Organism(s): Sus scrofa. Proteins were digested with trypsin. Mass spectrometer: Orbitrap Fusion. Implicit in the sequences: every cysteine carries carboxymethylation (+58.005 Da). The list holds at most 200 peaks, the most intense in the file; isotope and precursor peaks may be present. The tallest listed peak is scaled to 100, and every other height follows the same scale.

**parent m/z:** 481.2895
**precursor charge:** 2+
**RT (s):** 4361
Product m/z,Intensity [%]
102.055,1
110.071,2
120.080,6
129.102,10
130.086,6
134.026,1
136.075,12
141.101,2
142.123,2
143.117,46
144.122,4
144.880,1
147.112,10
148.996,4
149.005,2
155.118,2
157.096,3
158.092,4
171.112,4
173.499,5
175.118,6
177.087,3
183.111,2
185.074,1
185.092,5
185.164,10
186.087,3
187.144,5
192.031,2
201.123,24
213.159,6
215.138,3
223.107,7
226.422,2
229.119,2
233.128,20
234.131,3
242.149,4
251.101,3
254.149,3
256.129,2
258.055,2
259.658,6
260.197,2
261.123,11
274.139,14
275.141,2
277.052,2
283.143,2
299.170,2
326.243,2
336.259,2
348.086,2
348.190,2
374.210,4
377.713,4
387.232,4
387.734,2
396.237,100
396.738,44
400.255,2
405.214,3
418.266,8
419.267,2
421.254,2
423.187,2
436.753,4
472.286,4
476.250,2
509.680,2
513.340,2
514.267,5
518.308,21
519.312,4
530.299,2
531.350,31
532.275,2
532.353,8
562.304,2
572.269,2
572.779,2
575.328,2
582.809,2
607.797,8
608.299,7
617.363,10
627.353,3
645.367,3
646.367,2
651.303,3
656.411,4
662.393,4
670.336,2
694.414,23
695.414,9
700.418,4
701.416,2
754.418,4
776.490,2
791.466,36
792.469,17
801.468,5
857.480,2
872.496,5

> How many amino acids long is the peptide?
9 residues in total.

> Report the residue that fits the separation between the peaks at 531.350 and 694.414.
Gap of 163.064 observed, consistent with residue mass 163.063 for tyrosine (Y).

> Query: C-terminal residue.
Lysine [K].

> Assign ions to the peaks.
147.112 -> y1; 260.197 -> y2; 418.266 -> y4; 531.350 -> y5; 694.414 -> y6; 791.466 -> y7; 396.237 -> y7(2+); 171.112 -> b2; 129.102 -> y1-H2O; 130.086 -> y1-NH3; 400.255 -> y4-H2O; 201.123 -> y4-NH3(2+); 513.340 -> y5-H2O; 387.232 -> y7-H2O(2+); 143.117 -> a2; 472.286 -> p-H2O(2+); 187.144 -> internal-TL-CO; 215.138 -> internal-TL; 233.128 -> internal-PY-CO; 261.123 -> internal-PY; 374.210 -> internal-IPY; 532.275 -> internal-PYLGT; 136.075 -> imm Y; 144.122 -> a2 M+1; 234.131 -> internal-PY-CO M+1; 387.734 -> y7-H2O(2+) M+1; 396.738 -> y7(2+) M+1; 419.267 -> y4 M+1; 532.353 -> y5 M+1; 695.414 -> y6 M+1; 792.469 -> y7 M+1

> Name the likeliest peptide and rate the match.
GIPYLGTLK (prob. 0.99)

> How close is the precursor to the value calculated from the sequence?
Error in ppm: 0.0 (calculated m/z 481.2895).

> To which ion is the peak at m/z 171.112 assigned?
m/z 171.112, ion b2, the first 2 residues (GI), charge 1+.